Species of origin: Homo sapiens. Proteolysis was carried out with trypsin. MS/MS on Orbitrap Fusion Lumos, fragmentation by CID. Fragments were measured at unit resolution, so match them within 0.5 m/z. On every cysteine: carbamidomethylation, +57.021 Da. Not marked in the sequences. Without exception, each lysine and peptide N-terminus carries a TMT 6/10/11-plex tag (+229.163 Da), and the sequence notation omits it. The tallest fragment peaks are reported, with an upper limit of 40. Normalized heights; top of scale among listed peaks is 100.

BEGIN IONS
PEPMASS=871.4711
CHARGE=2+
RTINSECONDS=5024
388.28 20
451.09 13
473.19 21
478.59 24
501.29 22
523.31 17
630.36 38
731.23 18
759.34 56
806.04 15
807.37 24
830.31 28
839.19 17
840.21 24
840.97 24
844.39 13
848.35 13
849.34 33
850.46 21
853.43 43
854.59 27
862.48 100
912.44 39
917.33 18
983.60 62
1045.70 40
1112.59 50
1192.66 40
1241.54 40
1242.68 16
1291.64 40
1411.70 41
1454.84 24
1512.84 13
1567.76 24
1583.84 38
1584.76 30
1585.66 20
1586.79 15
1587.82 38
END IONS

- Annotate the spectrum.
  388.28: b2
451.09: y3
473.19: a3
501.29: b3
630.36: b4
759.34: b5
830.31: b6
862.48: precursor-H2O(2+)
912.44: y8
917.33: b7
983.60: y9
1112.59: y10
1192.66: b10
1241.54: y11
1242.68: y11 M+1
1291.64: b11
1411.70: y13
1454.84: b12
1567.76: b13

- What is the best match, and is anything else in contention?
  TGIEEASGAFVYLR (0.99)

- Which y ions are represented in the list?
  y3, y8, y9, y10, y11 and y13.

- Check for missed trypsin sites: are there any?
  No, none.

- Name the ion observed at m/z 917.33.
  The ion b7 gives the peak at m/z 917.33; it corresponds to the first 7 residues (TGIEEAS), charge 1+.

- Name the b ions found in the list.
  b2, b3, b4, b5, b6, b7, b10, b11, b12 and b13.